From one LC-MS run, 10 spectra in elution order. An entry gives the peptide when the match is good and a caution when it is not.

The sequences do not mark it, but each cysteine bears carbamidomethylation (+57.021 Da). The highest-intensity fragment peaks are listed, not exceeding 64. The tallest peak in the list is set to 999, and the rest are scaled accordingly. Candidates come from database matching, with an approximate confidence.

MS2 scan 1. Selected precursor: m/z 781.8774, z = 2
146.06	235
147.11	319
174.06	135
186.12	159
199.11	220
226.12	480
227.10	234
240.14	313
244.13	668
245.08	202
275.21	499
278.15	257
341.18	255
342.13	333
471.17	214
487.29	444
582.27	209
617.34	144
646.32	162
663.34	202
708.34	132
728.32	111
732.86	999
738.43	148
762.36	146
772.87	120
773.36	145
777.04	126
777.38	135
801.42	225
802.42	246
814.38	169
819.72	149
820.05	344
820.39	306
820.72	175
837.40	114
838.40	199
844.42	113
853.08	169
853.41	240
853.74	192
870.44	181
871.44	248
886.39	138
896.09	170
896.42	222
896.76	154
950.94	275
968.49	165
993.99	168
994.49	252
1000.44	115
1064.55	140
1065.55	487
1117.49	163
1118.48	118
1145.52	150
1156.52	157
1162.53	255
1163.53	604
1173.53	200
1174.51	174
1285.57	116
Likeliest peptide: GVDKPPS[Phospho]PSPIEMK selected as M+1
Confidence: moderate
Assigned peaks:
147.11: y1+
244.13: a3+
278.15: y2+
617.34: y5+
772.87: p-NH3++
773.36: p-NH3++ isotope
801.42: y7+
802.42: y7+ isotope
870.44: y8-H3PO4+
871.44: y8-H3PO4+ isotope
1064.55: y10-H3PO4+
1065.55: y10-H3PO4+ isotope
1162.53: y10+
1163.53: y10+ isotope

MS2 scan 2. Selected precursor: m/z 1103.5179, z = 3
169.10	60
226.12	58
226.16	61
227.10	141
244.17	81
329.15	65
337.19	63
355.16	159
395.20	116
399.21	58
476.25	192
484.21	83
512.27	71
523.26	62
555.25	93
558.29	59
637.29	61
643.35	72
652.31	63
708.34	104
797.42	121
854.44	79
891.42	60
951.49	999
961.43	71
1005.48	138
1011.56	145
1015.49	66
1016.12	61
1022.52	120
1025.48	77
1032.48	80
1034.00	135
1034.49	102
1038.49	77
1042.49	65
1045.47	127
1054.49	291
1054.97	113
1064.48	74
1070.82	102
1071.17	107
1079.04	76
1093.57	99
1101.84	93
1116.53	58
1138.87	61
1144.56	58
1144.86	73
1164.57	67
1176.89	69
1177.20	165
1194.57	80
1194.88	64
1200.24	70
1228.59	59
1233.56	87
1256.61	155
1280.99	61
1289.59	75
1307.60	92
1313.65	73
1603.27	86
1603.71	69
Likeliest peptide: ACCKPGSHSQQTTLLDLMDALPSSGPVT[Phospho]QK selected as M+1
Confidence: very weak
Could also be: ACCKPGSHSQQTTLLDLMDALPS[Phospho]SGPVTQK selected as M+1 (very weak)
Assigned peaks, taking the likeliest candidate:
355.16: y6++
555.25: y4+
652.31: y5+
1025.48: y19-NH3++
1034.00: y19++
1164.57: y11+
1256.61: b23++

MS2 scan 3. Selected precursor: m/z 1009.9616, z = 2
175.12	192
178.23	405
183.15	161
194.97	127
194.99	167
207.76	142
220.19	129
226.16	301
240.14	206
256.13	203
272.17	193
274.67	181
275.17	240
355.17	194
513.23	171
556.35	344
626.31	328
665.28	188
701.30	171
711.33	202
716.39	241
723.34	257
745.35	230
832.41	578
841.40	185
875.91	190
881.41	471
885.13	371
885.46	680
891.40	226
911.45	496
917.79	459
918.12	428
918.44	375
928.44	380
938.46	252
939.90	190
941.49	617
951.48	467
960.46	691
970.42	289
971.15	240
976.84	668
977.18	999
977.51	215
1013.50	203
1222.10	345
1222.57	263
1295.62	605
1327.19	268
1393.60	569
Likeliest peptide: GAEPSALGGGGGS[Phospho]PGACPALGAK
Confidence: strong
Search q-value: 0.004
Protein: Reticulon-3 (Rtn3, Q9ES97)
Position in protein: 19-41
Organism: Mus musculus
Assigned peaks:
256.13: int PSA
275.17: y3+
355.17: b4+
513.23: b6+
556.35: y6+
626.31: b7+
716.39: y7+
745.35: y17-NH3++
832.41: y20-H3PO4++
881.41: y20++
941.49: y10+
1295.62: y16-H3PO4+
1393.60: y16+

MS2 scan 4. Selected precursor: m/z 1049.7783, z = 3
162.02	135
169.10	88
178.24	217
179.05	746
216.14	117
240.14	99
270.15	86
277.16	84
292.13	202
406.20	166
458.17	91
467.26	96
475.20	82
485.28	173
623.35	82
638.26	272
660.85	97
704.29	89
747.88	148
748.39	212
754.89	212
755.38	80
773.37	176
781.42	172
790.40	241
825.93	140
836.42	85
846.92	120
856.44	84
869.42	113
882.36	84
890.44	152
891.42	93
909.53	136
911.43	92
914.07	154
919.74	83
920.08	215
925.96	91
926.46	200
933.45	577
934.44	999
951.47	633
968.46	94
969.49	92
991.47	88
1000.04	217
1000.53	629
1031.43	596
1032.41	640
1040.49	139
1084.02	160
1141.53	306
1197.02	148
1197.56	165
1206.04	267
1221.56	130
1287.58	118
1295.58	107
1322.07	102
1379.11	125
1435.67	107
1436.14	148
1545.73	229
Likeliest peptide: KSPATPQAKPDGAAGMAAEEEEDEYS[Phospho]GGLC selected as M+1
Confidence: very strong
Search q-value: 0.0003
Protein: Gamma-soluble NSF attachment protein (Napg, Q9CWZ7)
Position in protein: 283-312
Organism: Mus musculus
Assigned peaks:
179.05: y1+
216.14: b2+
270.15: int PAT
292.13: y2+
467.26: b5-H2O+
475.20: y5-H3PO4+
485.28: b5+
638.26: y6-H3PO4+
660.85: b14++
754.89: b16++
781.42: b8+
790.40: b17++
825.93: b18++
890.44: b19++
909.53: b9+
1084.02: b22++
1141.53: b23++
1197.02: b24-H2O++
1206.04: b24++
1287.58: b25++
1322.07: b26-H3PO4++
1379.11: b28-H3PO4++
1435.67: b29-H3PO4++

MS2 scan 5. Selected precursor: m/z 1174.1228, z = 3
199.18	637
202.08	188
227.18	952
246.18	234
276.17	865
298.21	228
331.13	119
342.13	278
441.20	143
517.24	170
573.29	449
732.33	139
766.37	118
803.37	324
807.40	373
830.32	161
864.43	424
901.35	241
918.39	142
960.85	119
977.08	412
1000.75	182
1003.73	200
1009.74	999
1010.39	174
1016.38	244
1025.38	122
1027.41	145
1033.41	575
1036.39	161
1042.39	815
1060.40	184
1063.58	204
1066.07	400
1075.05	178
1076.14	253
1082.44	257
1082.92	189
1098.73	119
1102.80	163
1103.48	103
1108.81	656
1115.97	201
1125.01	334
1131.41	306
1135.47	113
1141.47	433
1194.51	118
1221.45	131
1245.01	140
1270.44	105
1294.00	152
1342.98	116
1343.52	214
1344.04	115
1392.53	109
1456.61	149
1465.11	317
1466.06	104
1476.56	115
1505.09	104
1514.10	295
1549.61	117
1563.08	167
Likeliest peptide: LLAPEDVKQS[Phospho]PDEFCHS[Phospho]DFEDASQGS[Phospho]DTR
Confidence: strong
Protein: BTB/POZ domain-containing protein KCTD16 (Kctd16, Q5DTY9)
Position in protein: 121-149
Organism: Mus musculus
Assigned peaks:
199.18: a2+
227.18: b2+
276.17: y2+
298.21: b3+
342.13: int PED
441.20: int PEDV
517.24: y5-H3PO4+
732.33: y7-H3PO4+
803.37: y8-H3PO4+
830.32: y7+
901.35: y8+
918.39: y9-H3PO4+
960.85: y16-H3PO4++
1016.38: y9+
1025.38: y17-H3PO4++
1063.58: b10-H3PO4+
1075.05: y26+++
1098.73: y27+++
1131.41: y19-H3PO4++
1141.47: p-H3PO4+++
1194.51: y11-H3PO4+
1392.53: y23-H3PO4++
1563.08: y26-H3PO4++

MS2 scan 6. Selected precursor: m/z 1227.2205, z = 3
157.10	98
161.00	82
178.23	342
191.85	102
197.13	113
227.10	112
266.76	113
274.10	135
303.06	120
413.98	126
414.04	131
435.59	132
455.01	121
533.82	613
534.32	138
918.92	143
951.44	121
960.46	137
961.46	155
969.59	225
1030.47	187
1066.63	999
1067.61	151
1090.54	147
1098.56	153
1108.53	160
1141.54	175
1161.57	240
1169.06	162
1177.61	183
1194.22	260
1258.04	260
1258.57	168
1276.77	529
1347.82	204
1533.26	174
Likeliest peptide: S[Phospho]PSFPIHEEDEEKLSEDS[Phospho]DAPLPPSGVELVLR selected as M+1
Confidence: very weak
Could also be: S[Phospho]PSFPIHEEDEEKLS[Phospho]EDSDAPLPPSGVELVLR selected as M+1 (very weak); S[Phospho]PS[Phospho]FPIHEEDEEKLSEDSDAPLPPSGVELVLR selected as M+1 (very weak)
Assigned peaks, taking the likeliest candidate:
157.10: int GV
533.82: y10++
918.92: b16-H3PO4++
969.59: y9+
1066.63: y10+
1194.22: p-H3PO4+++
1258.04: b22-H3PO4++
1276.77: y12+
1347.82: y13+
1533.26: y27-H2O++

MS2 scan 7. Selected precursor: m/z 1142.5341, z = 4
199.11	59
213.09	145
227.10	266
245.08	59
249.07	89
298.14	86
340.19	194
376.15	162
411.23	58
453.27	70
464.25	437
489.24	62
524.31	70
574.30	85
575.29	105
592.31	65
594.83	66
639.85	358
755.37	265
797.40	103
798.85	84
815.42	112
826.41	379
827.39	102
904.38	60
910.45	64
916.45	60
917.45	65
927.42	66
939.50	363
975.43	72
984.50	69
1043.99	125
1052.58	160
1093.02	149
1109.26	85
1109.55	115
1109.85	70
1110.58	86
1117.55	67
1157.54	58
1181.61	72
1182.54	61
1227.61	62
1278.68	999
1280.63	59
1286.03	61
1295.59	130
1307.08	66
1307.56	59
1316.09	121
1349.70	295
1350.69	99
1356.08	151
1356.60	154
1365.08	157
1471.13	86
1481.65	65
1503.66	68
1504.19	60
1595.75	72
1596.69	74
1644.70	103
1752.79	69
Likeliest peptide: IADFGM[Oxidation]CKENIWDGVTTKT[Phospho]FCGTPDYIAPEIIAYQPYGK selected as M+1
Confidence: very weak
Could also be: IADFGM[Oxidation]CKENIWDGVTTKTFCGT[Phospho]PDYIAPEIIAYQPYGK selected as M+1 (very weak); IADFGM[Oxidation]CKENIWDGVTT[Phospho]KTFCGTPDYIAPEIIAYQPYGK selected as M+1 (very weak); IADFGM[Oxidation]CKENIWDGVT[Phospho]TKTFCGTPDYIAPEIIAYQPYGK selected as M+1 (very weak)
Protein: Protein kinase C beta type (Prkcb, P68404)
Position in protein: 482-520
Organism: Mus musculus
Assigned peaks, taking the likeliest candidate:
199.11: int TP
213.09: int PD
227.10: int PE
298.14: int APE
340.19: int PEI
376.15: int PDY
411.23: int IAPE
453.27: int PEII
464.25: y4+
489.24: int PDYI
524.31: int PEIIA
575.29: y5-NH3+
592.31: y5+
639.85: y11++
755.37: y6+
798.85: b13++
826.41: y7+
910.45: y16-H2O++
927.42: b16++
939.50: y8+
1052.58: y9+
1181.61: y10+
1278.68: y11+
1286.03: b21++
1295.59: b11+
1316.09: b23-H3PO4++
1349.70: y12+
1356.08: b23-H2O++
1365.08: b23++
1471.13: b25++
1481.65: b12+
1503.66: b26-H3PO4++
1595.75: b28-H3PO4++
1596.69: b13+
1644.70: b28++
1752.79: b15+

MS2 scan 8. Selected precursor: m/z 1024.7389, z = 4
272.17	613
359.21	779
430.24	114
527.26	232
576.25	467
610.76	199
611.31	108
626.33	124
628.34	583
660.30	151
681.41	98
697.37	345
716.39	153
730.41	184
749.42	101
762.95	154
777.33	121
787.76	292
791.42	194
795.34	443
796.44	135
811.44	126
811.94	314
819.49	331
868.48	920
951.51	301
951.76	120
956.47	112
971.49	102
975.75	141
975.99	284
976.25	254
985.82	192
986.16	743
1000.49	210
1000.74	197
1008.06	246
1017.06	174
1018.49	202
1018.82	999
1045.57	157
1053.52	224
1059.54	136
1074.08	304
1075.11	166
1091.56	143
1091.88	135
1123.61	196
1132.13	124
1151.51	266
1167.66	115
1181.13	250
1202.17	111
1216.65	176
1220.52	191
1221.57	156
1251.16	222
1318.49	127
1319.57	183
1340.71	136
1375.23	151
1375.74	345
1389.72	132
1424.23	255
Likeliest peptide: RLS[Phospho]LQLPILHHAYLPSIGGVDASCVS[Phospho]PCVS[Phospho]PTASPR
Confidence: weak
Assigned peaks:
272.17: y2+
359.21: y3+
430.24: y4+
527.26: y10-H3PO4++
576.25: y10++
610.76: y11-H3PO4++
611.31: y6-NH3+
628.34: y6+
660.30: y12-H3PO4++
681.41: b12-H3PO4++
697.37: y7-H3PO4+
716.39: b19+++
730.41: b12++
749.42: b20+++
762.95: b13-H3PO4++
777.33: y7-H2O+
787.76: b21+++
791.42: b6+
795.34: y7+
796.44: y8-H3PO4+
811.44: b22+++
811.94: b13++
819.49: b14-H3PO4++
868.48: b14++
951.51: b16-H2O++
956.47: y9-H3PO4+
1008.06: b17-H2O++
1017.06: b17++
1045.57: b18++
1053.52: y10-H3PO4+
1074.08: b19++
1123.61: b20++
1151.51: y10+
1167.66: b22-H3PO4++
1181.13: b21++
1216.65: b22++
1220.52: y11-H3PO4+
1251.16: b23-H2O++
1318.49: y11+
1389.72: b25++
1424.23: b26-H3PO4++

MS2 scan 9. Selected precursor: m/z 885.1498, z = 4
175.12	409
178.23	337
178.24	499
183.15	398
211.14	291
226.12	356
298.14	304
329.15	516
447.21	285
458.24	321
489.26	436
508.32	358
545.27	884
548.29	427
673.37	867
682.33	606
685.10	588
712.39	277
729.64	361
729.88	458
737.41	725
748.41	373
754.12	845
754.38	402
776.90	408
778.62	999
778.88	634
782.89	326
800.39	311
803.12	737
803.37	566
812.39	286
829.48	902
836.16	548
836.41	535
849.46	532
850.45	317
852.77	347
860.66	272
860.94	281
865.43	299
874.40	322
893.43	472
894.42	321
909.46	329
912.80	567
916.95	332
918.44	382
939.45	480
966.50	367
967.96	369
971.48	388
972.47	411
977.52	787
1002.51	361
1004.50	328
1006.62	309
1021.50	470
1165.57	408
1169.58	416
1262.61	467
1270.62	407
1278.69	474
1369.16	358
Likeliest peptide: AAADPFDT[Phospho]S[Phospho]S[Phospho]GS[Phospho]VQLIAIKPSALPVVHPASDR
Confidence: moderate
Assigned peaks:
175.12: y1+
329.15: b4+
489.26: y9++
545.27: y5+
673.37: y13++
682.33: y6+
737.41: y14++
829.48: y16++
860.66: p-H3PO4++++
977.52: y9+

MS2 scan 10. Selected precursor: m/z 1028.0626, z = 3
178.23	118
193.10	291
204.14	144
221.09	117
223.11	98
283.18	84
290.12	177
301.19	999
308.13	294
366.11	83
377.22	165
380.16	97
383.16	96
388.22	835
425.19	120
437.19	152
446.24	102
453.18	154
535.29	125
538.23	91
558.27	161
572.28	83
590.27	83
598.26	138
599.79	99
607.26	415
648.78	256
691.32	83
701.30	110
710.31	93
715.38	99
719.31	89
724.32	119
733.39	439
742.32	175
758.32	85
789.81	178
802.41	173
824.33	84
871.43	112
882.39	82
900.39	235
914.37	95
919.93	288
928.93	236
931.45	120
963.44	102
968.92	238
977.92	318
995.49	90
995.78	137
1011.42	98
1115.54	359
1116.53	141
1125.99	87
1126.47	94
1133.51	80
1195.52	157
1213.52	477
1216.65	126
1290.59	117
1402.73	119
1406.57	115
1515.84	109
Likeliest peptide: GYSYFTGSS[Phospho]PPLS[Phospho]PS[Phospho]TPSES[Phospho]PTFSPGK
Confidence: moderate
Could also be: GYSYFTGS[Phospho]SPPLS[Phospho]PS[Phospho]TPSES[Phospho]PTFSPGK (very weak)
Protein: Protein bassoon (Bsn, O88737)
Position in protein: 1474-1500
Organism: Mus musculus
Assigned peaks, taking the likeliest candidate:
193.10: a2+
204.14: y2+
221.09: b2+
283.18: y3-H2O+
290.12: b3-H2O+
301.19: y3+
308.13: b3+
366.11: int PS[Phospho]T
388.22: y4+
453.18: b4-H2O+
535.29: y5+
558.27: y11-H3PO4++
598.26: y11-H2O++
607.26: y11++
648.78: y12-H2O++
691.32: a6+
701.30: b6-H2O+
715.38: y7-H2O+
719.31: b6+
733.39: y7+
758.32: b7-H2O+
789.81: y14++
802.41: y8-H3PO4+
824.33: y15-H3PO4++
882.39: y8-H2O+
900.39: y8+
931.45: y9-H3PO4+
977.92: y18-H3PO4++
1011.42: y9-H2O+
1115.54: y11-H3PO4+
1195.52: y11-H2O+
1213.52: y11+
1406.57: b13-H3PO4+

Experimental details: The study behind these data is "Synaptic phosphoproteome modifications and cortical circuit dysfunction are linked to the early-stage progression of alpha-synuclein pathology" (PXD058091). The analysed material came from Mus musculus. Recorded for this sample: strain: C57; material: sensorimotor cortex homogenate; treatment: alpha-synuclein preformed fibrils; time: 3 months post-injection; extract: phosphopeptide enrichment (PolyMAC). Enzymatic digestion was performed using trypsin. Precursors were fragmented using HCD; instrument: Orbitrap Fusion Lumos.